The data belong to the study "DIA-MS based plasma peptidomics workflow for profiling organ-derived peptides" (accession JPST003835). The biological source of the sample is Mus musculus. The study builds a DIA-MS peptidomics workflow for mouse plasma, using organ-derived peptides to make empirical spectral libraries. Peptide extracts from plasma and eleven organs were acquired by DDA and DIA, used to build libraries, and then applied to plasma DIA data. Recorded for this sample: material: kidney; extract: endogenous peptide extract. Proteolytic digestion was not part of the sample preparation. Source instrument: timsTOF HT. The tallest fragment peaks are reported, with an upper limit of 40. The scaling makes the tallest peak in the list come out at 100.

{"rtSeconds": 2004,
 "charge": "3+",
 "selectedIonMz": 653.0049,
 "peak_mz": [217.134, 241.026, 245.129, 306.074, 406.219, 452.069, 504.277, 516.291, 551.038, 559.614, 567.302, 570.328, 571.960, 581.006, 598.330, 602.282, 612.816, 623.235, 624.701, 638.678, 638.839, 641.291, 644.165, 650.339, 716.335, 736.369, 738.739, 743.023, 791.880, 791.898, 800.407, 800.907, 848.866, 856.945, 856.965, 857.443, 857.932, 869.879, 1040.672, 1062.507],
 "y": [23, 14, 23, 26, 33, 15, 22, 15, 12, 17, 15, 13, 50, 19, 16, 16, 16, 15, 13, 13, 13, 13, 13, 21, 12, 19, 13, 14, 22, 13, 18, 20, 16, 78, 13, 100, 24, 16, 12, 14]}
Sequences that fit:
1) MLLQQDLSSYKFPHLH (prob. 90%)
Chemical formula: C90H137N23O24S | Monoisotopic mass: 1955.9928 Da | Explained intensity: 42% | Bond coverage: 5 of 15 | Protein match: Acyl-coenzyme A synthetase ACSM2, mitochondrial (Acsm2, Q8K0L3) | Observed mass: 1955.993 Da | Order taken from the database: M1-L2, Q5-K11, F12-P13, H14-H16
Fragment matches: 217.13: a(2), 245.13: b(2), 406.22: y(3), 650.34: y(5), 736.37: y(12)++, 791.88: y(13)-NH3++, 800.41: y(13)++, 800.91: y(13)++ iso1, 856.95: y(14)++, 857.44: y(14)++ iso1